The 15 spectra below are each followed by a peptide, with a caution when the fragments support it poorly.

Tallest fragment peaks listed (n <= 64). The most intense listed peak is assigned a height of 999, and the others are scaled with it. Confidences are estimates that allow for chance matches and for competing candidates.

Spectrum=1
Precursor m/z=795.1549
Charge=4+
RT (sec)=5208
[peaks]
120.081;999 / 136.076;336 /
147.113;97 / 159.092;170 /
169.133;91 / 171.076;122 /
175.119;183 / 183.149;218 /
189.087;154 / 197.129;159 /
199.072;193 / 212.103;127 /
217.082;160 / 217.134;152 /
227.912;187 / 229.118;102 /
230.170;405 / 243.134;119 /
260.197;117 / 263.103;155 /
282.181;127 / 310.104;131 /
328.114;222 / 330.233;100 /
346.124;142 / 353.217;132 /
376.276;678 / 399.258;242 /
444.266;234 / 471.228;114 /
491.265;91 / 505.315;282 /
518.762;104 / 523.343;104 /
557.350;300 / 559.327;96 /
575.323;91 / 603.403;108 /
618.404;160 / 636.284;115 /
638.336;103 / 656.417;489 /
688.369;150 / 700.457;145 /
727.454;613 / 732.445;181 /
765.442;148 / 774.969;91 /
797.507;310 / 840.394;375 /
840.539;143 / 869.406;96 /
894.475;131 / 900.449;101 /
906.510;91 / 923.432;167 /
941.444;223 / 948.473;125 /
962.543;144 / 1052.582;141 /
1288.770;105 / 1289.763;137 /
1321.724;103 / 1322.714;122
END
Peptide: (tmt)-SSSFSDTLEESSPIAAIFDTENLEK(tmt) isolated at M+2
Conf.: fairly confident, 90%
Modifications: a TMT 6/10/11-plex tag on the N-terminus and a TMT 6/10/11-plex tag on K25; Share of listed intensity explained: 36%; Cleavages seen: 9 of 24; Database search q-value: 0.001; Protein's organism: Homo sapiens
Ions assigned: 120.08: imm. F | 230.17: intact tag | 282.18: internal-PIA | 328.11: internal-EES-H2O | 346.12: internal-EES | 353.22: internal-PIAA | 376.28: y1 | 491.27: b3 | 505.32: y2 | 618.40: y3 | 638.34: b4 | 732.45: y4 | 840.39: b6 | 923.43: b7-H2O | 941.44: b7 | 962.54: y6

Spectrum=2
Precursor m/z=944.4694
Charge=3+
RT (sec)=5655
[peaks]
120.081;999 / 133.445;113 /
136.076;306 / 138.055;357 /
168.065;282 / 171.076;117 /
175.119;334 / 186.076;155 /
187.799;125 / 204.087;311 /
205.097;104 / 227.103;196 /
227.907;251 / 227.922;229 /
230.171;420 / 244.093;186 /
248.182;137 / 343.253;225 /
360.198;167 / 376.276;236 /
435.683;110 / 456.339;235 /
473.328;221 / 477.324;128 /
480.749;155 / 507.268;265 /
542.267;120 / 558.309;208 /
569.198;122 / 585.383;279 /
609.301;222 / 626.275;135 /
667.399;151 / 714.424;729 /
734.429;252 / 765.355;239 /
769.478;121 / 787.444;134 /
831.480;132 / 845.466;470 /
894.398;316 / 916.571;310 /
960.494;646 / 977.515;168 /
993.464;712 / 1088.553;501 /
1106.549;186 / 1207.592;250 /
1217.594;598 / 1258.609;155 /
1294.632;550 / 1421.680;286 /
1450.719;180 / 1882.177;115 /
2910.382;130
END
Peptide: (tmt)-LLEEM(ox)DQEFGVSTLVEEEFGQR isolated at M+1
Conf.: fairly confident, 90%
Modifications: a TMT 6/10/11-plex tag on the N-terminus and oxidation on M5; Share of listed intensity explained: 43%; Cleavages seen: 14 of 21; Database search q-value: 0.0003; Protein's organism: Homo sapiens
Ions assigned: 120.08: imm. F | 175.12: y1 | 205.10: internal-FG | 230.17: intact tag | 244.09: internal-DQ | 343.25: b1 | 360.20: y3 | 456.34: b2 | 507.27: y4 | 585.38: b3 | 714.42: b4 | 765.36: y6 | 894.40: y7 | 993.46: y8 | 1106.55: y9 | 1207.59: y10 | 1294.63: y11 | 1450.72: y13

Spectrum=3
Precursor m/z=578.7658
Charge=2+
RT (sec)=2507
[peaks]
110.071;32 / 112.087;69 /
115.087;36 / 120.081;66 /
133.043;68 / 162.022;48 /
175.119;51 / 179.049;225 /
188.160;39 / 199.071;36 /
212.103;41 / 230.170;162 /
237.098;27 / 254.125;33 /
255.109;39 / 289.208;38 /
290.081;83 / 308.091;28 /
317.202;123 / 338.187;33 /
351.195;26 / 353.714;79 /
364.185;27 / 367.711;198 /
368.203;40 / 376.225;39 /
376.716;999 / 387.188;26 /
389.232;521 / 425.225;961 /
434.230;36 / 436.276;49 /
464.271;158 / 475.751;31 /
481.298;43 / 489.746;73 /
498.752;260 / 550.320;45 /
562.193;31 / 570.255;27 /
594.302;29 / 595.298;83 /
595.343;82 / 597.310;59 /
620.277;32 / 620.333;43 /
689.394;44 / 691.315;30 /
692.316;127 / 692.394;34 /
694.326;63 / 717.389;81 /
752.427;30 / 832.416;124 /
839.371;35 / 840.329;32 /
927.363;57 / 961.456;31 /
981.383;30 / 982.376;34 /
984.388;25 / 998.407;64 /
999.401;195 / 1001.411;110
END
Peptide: (tmt)-SFNRN(deam)EC(cam)
Conf.: confident, 98%
Modifications: a TMT 6/10/11-plex tag on the N-terminus, deamidation on N5 and carbamidomethylation on C7; Share of listed intensity explained: 42%; Cleavages seen: 5 of 6; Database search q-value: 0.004
Ions assigned: 112.09: imm. R-NH3 | 120.08: imm. F | 133.04: imm. C(cam) | 179.05: y1 | 230.17: intact tag | 289.21: a1 | 290.08: y2-H2O | 308.09: y2 | 317.20: b1 | 367.71: b4(2+) | 425.23: b5(2+) | 436.28: a2 | 464.27: b2 | 489.75: b6(2+) | 550.32: a3 | 562.19: y4-NH3 | 570.26: precursor-NH3(2+) | 717.39: b4-NH3 | 832.42: b5-NH3 | 840.33: y6 | 961.46: b6-NH3

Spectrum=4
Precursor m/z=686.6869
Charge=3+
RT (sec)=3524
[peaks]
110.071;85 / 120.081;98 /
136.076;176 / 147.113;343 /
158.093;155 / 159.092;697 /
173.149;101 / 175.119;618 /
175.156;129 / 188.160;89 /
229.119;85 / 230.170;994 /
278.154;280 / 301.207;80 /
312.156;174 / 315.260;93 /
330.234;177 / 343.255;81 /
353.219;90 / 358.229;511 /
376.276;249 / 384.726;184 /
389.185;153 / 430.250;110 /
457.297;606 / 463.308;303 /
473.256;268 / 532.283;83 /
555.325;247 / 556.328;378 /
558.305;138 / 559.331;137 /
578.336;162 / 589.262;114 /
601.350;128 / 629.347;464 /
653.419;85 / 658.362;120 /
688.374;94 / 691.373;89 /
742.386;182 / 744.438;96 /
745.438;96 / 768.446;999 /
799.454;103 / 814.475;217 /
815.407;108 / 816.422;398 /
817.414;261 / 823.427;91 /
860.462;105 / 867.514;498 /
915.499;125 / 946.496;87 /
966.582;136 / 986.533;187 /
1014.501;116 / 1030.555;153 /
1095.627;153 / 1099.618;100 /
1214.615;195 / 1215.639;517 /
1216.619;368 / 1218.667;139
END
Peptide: (tmt)-VIQTDEWRN(deam)GPVEER
Conf.: doubtful, 35%
Ions assigned: 158.09: y1-NH3 | 159.09: imm. W | 175.12: y1 | 230.17: intact tag | 532.28: y4 | 629.35: b8(2+) | 653.42: b4-H2O | 768.45: b5-H2O | 915.50: b6

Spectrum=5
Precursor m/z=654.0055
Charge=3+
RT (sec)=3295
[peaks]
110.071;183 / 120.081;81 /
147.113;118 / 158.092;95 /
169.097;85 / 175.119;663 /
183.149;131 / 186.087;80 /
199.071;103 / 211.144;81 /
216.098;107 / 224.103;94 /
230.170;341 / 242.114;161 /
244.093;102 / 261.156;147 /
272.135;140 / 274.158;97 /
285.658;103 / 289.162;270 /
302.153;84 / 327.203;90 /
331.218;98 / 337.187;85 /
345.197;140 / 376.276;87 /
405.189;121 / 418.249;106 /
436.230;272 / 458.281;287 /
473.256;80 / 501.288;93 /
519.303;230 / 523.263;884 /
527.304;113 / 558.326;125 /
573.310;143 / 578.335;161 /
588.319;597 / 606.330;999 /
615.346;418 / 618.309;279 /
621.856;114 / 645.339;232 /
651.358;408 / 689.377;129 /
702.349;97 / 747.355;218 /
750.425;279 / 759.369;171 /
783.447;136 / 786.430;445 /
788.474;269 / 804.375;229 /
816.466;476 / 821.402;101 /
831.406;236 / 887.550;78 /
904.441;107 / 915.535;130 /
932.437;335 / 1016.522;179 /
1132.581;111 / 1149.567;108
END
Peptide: AGDK(tmt)DDITEPAVC(cam)ALR
Conf.: fairly confident, 90%
Modifications: a TMT 6/10/11-plex tag on K4 and carbamidomethylation on C13; Share of listed intensity explained: 24%; Cleavages seen: 6 of 15; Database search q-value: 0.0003; Protein's organism: Homo sapiens
Ions assigned: 158.09: y1-NH3 | 175.12: y1 | 216.10: a3 | 230.17: intact tag | 244.09: b3 | 588.32: internal-DK(tmt)D | 645.34: internal-GDK(tmt)D | 689.38: y6 | 786.43: y7 | 831.41: b6 | 1016.52: y9

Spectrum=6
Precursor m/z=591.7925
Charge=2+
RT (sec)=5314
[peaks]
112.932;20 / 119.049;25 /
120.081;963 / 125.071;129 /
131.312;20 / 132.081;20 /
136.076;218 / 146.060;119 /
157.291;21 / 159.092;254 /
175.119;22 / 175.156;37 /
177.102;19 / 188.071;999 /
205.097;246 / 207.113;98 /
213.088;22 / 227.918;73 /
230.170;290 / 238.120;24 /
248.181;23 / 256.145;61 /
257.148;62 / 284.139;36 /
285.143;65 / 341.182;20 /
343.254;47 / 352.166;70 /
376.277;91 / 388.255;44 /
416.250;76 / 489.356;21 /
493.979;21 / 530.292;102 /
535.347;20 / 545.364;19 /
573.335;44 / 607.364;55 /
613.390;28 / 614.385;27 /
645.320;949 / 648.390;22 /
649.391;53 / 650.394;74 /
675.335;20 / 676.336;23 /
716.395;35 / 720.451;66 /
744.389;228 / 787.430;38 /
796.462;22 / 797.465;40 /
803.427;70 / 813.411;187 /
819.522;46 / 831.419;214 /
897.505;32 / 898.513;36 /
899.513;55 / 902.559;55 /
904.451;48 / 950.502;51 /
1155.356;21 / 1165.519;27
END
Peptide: (tmt)-WNDVSFW
Conf.: confident, 99%
Modifications: a TMT 6/10/11-plex tag on the N-terminus; Share of listed intensity explained: 54%; Cleavages seen: 6 of 6; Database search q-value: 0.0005; Protein's organism: Homo sapiens
Ions assigned: 120.08: imm. F | 159.09: imm. W | 205.10: y1 | 230.17: intact tag | 352.17: y2 | 388.26: a1 | 416.25: b1 | 530.29: b2 | 645.32: b3 | 716.40: a4 | 744.39: b4 | 803.43: a5 | 813.41: b5-H2O | 831.42: b5

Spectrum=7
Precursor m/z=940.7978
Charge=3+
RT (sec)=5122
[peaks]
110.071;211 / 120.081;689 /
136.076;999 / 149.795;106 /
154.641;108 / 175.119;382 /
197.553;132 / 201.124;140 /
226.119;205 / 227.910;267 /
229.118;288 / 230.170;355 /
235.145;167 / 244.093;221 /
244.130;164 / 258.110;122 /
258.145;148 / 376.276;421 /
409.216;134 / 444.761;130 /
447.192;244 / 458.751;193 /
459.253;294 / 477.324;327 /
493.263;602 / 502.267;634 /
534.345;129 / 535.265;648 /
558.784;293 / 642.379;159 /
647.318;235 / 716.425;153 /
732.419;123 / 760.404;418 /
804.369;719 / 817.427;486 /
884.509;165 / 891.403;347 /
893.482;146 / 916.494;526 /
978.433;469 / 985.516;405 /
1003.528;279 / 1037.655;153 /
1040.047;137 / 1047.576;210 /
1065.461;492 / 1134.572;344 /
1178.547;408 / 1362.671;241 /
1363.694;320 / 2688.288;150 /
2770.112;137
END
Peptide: (tmt)-SESGGLGVSM(ox)VEYVLSSSPGDSC(cam)LR isolated at M+2
Conf.: fairly confident, 90%
Modifications: a TMT 6/10/11-plex tag on the N-terminus, oxidation on M10 and carbamidomethylation on C23; Share of listed intensity explained: 50%; Cleavages seen: 12 of 24; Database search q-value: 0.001; Protein's organism: Homo sapiens
Ions assigned: 136.08: imm. Y | 175.12: y1 | 201.12: internal-LS | 226.12: internal-GVS-H2O | 229.12: internal-VE | 230.17: intact tag | 244.13: internal-GVS | 535.27: y4 | 647.32: b5 | 760.40: b6 | 804.37: y7 | 817.43: b7 | 891.40: y8 | 916.49: b8 | 978.43: y9 | 985.52: b9-H2O | 1003.53: b9 | 1065.46: y10 | 1178.55: y11

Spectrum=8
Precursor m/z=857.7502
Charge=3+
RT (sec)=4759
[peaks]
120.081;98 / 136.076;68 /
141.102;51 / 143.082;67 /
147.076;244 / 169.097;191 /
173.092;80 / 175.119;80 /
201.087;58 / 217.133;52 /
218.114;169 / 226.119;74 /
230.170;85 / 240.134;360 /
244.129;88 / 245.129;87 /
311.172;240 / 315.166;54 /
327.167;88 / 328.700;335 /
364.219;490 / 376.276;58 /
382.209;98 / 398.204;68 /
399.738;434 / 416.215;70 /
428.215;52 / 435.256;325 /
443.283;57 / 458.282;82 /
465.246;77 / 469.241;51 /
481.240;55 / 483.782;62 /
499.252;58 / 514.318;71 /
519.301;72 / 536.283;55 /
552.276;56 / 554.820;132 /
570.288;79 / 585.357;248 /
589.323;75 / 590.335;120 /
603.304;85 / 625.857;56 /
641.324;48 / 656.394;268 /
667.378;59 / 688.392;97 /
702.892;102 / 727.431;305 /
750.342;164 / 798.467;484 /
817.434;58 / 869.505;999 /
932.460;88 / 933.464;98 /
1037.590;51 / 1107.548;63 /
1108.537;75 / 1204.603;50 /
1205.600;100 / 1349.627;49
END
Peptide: (tmt)-LDMVEDTEGEP(ox)PFLPESFDR isolated at M+3
Conf.: doubtful, 30%
Ions assigned: 120.08: imm. F | 175.12: y1 | 230.17: intact tag | 458.28: b2 | 589.32: b3 | 688.39: b4 | 750.34: y6 | 817.43: b5 | 932.46: b6 | 933.46: b6 isotope | 1107.55: y9 | 1349.63: y11

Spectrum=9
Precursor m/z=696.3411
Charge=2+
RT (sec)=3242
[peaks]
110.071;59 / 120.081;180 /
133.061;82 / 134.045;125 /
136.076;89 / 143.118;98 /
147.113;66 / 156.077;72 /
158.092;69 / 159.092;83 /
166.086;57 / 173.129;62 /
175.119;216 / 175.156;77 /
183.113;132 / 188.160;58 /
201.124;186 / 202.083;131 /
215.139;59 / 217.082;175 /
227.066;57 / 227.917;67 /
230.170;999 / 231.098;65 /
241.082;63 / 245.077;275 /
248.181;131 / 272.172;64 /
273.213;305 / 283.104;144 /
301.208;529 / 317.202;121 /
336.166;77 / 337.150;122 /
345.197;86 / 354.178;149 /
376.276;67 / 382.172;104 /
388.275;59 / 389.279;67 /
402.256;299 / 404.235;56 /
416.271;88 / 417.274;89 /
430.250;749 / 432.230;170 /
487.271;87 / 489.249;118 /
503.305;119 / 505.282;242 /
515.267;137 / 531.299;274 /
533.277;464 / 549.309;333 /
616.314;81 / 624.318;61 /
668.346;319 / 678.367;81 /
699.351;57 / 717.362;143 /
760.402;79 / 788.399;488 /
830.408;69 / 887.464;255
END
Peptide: (tmt)-QEETAVLEED
Conf.: leaning, 75%
Ions assigned: 134.05: y1 | 230.17: intact tag | 245.08: y2-H2O | 487.27: b2 | 616.31: b3 | 699.35: b4-H2O | 717.36: b4 | 760.40: a5 | 788.40: b5 | 887.46: b6

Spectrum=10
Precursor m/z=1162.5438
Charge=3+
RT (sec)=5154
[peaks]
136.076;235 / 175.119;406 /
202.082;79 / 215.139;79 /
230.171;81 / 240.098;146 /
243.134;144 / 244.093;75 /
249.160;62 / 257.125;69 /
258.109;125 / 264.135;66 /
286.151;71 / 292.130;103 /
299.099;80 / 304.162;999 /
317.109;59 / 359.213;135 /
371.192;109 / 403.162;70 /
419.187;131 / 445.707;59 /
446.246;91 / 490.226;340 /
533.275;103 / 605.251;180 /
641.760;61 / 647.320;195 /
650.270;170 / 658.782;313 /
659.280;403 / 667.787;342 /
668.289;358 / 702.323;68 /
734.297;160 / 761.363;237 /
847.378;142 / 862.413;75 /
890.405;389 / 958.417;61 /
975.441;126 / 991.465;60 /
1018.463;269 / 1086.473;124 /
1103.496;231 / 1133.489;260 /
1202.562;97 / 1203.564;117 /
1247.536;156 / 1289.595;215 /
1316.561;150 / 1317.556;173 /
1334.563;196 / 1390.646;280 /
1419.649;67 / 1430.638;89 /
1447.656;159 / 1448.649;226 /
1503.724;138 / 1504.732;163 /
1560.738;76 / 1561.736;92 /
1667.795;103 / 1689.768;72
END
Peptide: (tmt)-ESSNNEQDNSLLEQYLTSVQQLEDADER isolated at M+2
Conf.: fairly confident, 90%
Other candidates: (tmt)-ESSNNEQDNSLLEQ(deam)YLTSVQQLEDADER isolated at M+1 (doubtful, 10%)
A deamidated peptide is hard to tell from a heavier isotope of the unmodified one.
Modifications: a TMT 6/10/11-plex tag on the N-terminus; Share of listed intensity explained: 81%; Cleavages seen: 26 of 27; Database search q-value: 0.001; Protein's organism: Homo sapiens
Ions assigned, taking the likeliest candidate: 136.08: imm. Y | 175.12: y1 | 202.08: internal-SN | 215.14: internal-LT | 230.17: intact tag | 240.10: internal-EQ-H2O | 243.13: internal-LE | 244.09: internal-NE | 257.13: internal-QQ | 258.11: internal-EQ | 264.14: internal-QY-CO | 286.15: y2-H2O | 292.13: internal-QY | 299.10: internal-DNS-H2O | 304.16: y2 | 317.11: internal-DNS | 359.21: b1 | 371.19: internal-LEQ | 419.19: y3 | 446.25: b2 | 490.23: y4 | 533.28: b3 | 605.25: y5 | 647.32: b4 | 734.30: y6 | 761.36: b5 | 847.38: y7 | 862.41: a6 | 890.41: b6 | 958.42: y8-NH3 | 975.44: y8 | 1018.46: b7 | 1086.47: y9-NH3 | 1103.50: y9 | 1133.49: b8 | 1202.56: y10 | 1203.56: y10 isotope | 1247.54: b9 | 1289.60: y11 | 1316.56: b10-H2O | 1317.56: b10-H2O isotope | 1334.56: b10 | 1390.65: y12 | 1419.65: a11 | 1430.64: b11-NH3 | 1447.66: b11 | 1448.65: b11 isotope | 1503.72: y13 | 1504.73: y13 isotope | 1560.74: b12 | 1561.74: b12 isotope | 1689.77: b13

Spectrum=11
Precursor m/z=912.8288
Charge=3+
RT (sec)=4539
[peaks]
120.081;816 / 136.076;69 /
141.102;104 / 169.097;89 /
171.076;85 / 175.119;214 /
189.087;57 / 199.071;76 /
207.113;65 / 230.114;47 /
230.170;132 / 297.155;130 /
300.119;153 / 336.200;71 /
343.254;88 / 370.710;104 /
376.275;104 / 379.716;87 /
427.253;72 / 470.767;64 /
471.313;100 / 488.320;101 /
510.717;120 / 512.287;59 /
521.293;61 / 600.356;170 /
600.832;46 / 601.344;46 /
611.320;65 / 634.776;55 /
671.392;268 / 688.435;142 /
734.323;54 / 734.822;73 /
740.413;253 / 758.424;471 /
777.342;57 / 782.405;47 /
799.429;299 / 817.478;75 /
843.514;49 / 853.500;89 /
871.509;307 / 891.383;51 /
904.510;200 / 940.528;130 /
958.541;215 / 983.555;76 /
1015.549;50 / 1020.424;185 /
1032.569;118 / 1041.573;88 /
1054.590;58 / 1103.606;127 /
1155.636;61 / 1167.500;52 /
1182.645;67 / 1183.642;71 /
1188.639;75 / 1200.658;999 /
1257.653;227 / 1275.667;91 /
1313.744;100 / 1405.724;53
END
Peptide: (tmt)-IQEASLSTESFLPAQSESISLIR isolated at M+1
Conf.: confident, 99%
Modifications: a TMT 6/10/11-plex tag on the N-terminus; Share of listed intensity explained: 73%; Cleavages seen: 18 of 22; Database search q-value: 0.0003; Protein's organism: Homo sapiens
Ions assigned: 120.08: imm. F | 141.10: internal-PA-CO | 169.10: internal-PA | 171.08: internal-ST-H2O | 175.12: y1 | 189.09: internal-ST | 230.17: intact tag | 297.16: internal-PAQ | 343.25: b1 | 471.31: b2 | 488.32: y4 | 600.36: b3 | 600.83: y11(2+) | 671.39: b4 | 688.44: y6 | 740.41: b5-H2O | 758.42: b5 | 817.48: y7 | 843.51: a6 | 853.50: b6-H2O | 871.51: b6 | 904.51: y8 | 940.53: b7-H2O | 958.54: b7 | 1015.55: y9-NH3 | 1032.57: y9 | 1041.57: b8-H2O | 1103.61: y10 | 1182.65: y11-H2O | 1183.64: y11-NH3 | 1188.64: b9 | 1200.66: y11 | 1257.65: b10-H2O | 1275.67: b10 | 1313.74: y12

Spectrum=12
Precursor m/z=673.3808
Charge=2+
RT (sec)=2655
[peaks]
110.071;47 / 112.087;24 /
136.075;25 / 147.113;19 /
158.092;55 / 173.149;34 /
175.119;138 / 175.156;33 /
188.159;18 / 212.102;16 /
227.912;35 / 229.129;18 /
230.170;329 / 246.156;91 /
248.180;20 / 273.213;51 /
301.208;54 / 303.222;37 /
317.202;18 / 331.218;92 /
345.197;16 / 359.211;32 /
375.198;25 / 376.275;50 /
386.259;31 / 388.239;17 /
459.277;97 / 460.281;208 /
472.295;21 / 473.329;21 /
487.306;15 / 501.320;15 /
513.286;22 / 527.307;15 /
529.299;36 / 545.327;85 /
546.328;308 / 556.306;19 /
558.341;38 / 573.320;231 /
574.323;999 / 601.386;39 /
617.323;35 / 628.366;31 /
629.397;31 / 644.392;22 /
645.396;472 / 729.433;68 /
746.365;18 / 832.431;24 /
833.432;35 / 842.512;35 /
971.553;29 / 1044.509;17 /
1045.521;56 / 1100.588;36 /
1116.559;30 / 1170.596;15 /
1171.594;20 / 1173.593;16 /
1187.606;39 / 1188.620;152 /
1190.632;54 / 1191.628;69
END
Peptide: LK(tmt)EELEEAR
Conf.: fairly confident, 85%
Modifications: a TMT 6/10/11-plex tag on K2; Share of listed intensity explained: 19%; Cleavages seen: 6 of 8; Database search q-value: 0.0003; Protein's organism: Homo sapiens
Ions assigned: 112.09: imm. R-NH3 | 158.09: y1-NH3 | 175.12: y1 | 229.13: y2-NH3 | 230.17: intact tag | 246.16: y2 | 375.20: y3 | 617.32: y5 | 729.43: b4 | 746.37: y6 | 842.51: b5 | 971.55: b6 | 1100.59: b7

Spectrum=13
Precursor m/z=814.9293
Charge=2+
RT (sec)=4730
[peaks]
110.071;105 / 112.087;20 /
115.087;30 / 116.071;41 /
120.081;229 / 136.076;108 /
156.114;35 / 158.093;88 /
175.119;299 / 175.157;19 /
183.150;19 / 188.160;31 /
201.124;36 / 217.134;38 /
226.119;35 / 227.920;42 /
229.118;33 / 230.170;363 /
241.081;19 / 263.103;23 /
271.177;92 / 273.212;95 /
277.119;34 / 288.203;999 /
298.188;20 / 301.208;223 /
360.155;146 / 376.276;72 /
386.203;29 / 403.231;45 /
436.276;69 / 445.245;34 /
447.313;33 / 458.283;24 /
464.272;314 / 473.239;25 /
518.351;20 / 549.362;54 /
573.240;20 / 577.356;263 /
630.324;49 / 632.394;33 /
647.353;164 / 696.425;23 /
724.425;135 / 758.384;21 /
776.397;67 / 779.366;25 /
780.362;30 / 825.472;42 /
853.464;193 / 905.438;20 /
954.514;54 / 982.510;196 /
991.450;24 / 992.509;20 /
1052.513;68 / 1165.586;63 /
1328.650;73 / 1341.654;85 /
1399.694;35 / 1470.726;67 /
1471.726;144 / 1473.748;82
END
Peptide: (tmt)-AYIFEEPFDIR
Conf.: confident, 99%
Modifications: a TMT 6/10/11-plex tag on the N-terminus; Share of listed intensity explained: 82%; Cleavages seen: 9 of 10; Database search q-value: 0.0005; Protein's organism: Homo sapiens
Ions assigned: 112.09: imm. R-NH3 | 120.08: imm. F | 136.08: imm. Y | 158.09: y1-NH3 | 175.12: y1 | 201.12: internal-DI-CO | 229.12: internal-DI | 230.17: intact tag | 263.10: internal-FD | 271.18: y2-NH3 | 273.21: a1 | 277.12: internal-FE | 288.20: y2 | 301.21: b1 | 360.16: internal-PFD | 386.20: y3-NH3 | 403.23: y3 | 436.28: a2 | 464.27: b2 | 473.24: internal-PFDI | 549.36: a3 | 577.36: b3 | 630.32: y5-NH3 | 647.35: y5 | 696.43: a4 | 724.43: b4 | 758.38: y6-H2O | 776.40: y6 | 825.47: a5 | 853.46: b5 | 905.44: y7 | 954.51: a6 | 982.51: b6 | 1052.51: y8 | 1165.59: y9 | 1328.65: y10 | 1341.65: b9

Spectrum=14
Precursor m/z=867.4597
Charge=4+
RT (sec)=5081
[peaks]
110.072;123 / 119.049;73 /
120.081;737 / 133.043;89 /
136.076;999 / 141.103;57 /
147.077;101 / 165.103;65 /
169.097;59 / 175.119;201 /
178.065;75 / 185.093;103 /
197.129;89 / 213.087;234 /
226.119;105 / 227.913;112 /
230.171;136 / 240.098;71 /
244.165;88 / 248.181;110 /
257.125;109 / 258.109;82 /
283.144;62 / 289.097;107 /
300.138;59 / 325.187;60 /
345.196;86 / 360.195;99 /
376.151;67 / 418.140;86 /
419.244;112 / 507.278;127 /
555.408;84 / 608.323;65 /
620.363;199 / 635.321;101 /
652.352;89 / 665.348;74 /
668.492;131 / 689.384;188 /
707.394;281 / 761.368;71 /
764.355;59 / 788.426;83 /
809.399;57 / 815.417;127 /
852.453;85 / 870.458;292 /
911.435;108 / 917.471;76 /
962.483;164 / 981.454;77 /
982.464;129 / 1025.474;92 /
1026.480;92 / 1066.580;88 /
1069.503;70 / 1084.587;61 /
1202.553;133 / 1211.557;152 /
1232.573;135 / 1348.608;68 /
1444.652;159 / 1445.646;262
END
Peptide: (tmt)-VLIISTSTTNDYTPQVSAITDVEGGLSDALR isolated at M+1
Conf.: tentative, 60%
Ions assigned: 136.08: imm. Y | 175.12: y1 | 230.17: intact tag | 555.41: b3 | 668.49: b4 | 788.43: y8 | 917.47: y9

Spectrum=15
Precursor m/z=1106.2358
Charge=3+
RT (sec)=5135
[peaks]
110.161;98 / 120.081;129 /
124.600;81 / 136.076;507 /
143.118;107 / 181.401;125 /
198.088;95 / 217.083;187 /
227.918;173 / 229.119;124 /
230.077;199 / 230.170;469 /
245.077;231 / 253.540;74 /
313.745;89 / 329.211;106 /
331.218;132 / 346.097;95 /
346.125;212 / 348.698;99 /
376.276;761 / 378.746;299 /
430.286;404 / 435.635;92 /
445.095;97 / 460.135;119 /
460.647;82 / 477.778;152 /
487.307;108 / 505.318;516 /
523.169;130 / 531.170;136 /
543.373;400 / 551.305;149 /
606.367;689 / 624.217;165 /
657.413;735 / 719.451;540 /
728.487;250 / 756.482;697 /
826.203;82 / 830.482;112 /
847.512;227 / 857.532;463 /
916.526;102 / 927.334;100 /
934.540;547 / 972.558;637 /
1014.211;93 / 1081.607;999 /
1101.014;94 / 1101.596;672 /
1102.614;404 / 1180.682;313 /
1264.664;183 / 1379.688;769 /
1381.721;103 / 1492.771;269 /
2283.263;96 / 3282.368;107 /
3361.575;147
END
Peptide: (tmt)-TVLNVTDEYDLLDDGGDAVFSQLTEK(tmt) isolated at M+1
Conf.: confident, 99%
Modifications: a TMT 6/10/11-plex tag on the N-terminus and a TMT 6/10/11-plex tag on K26; Share of listed intensity explained: 78%; Cleavages seen: 19 of 25; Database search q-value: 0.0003; Protein's organism: Homo sapiens
Ions assigned: 120.08: imm. F | 136.08: imm. Y | 217.08: internal-TD | 229.12: internal-DL | 230.08: internal-DGG | 230.17: intact tag | 245.08: internal-DE | 331.22: b1 | 346.13: internal-TDE | 376.28: y1 | 430.29: b2 | 487.31: y2-H2O | 505.32: y2 | 523.17: internal-DEYD | 543.37: b3 | 606.37: y3 | 657.41: b4 | 719.45: y4 | 728.49: a5 | 756.48: b5 | 830.48: y5-NH3 | 847.51: y5 | 857.53: b6 | 916.53: y6-H2O | 934.54: y6 | 972.56: b7 | 1081.61: y7 | 1101.60: b8 | 1180.68: y8 | 1264.66: b9 | 1379.69: b10 | 1492.77: b11

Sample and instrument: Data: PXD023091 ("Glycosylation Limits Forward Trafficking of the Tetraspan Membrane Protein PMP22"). The sample was taken from Homo sapiens. The enzyme used for digestion was trypsin. The experiment used HCD for fragmentation.